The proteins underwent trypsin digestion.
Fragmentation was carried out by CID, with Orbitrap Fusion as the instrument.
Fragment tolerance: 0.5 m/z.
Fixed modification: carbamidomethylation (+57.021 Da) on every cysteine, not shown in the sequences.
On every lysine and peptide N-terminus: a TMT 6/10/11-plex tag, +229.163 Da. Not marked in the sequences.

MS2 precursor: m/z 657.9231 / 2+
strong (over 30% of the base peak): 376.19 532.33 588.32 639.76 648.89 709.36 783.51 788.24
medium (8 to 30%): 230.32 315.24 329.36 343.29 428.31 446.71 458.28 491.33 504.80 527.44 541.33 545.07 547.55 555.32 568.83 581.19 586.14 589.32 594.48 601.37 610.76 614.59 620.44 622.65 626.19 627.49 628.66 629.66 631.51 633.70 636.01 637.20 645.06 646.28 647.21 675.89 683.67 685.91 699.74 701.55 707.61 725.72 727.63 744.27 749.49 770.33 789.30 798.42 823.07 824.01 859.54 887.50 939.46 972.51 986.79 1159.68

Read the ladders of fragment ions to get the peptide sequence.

Precursor at m/z 657.9231 and 2+, hence neutral mass 1313.832 Da.

y ions in order from the C-terminus, measured from water plus a proton (19.018):
y1 376.19: +357.17 = K(+229.16)
y2 491.33: +115.14 = D
y3 588.32: +96.99 = P
y4 701.55: +113.23 = L/I
y5 788.24: +86.69 = S
y6 887.50: +99.26 = V
y7 986.79: +99.29 = V
Interval from the last y ion to the full peptide (MH+): 328.05 = V with the terminal +229.16

With a proton (1.007) as the starting point, the b ladder from the N-terminus reads:
b1 329.36: +328.35 = V with the terminal +229.16
b2 428.31: +98.95 = V
b3 527.44: +99.13 = V
b4 614.59: +87.15 = S
b5 727.63: +113.04 = L/I
b7 939.46: +211.83 = maybe D + P, or L/I + V; order not shown
Remaining mass between the last b ion and MH+ - H2O: 357.37 = K(+229.16)

The matched peptide is VVVSLPDK, calculated mass 1313.832 Da. Caveat: nothing in these steps tells L from I.

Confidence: secure, 99%
Ions assigned: {"b(1)": 329.36, "y(1)": 376.19, "b(2)": 428.31, "y(2)": 491.33, "b(3)": 527.44, "y(3)": 588.32, "y(3) isotope": 589.32, "b(4)": 614.59, "precursor-H2O++": 648.89, "y(4)": 701.55, "b(5)": 727.63, "y(5)": 788.24, "y(5) isotope": 789.30, "y(6)": 887.50, "b(7)": 939.46, "y(7)": 986.79}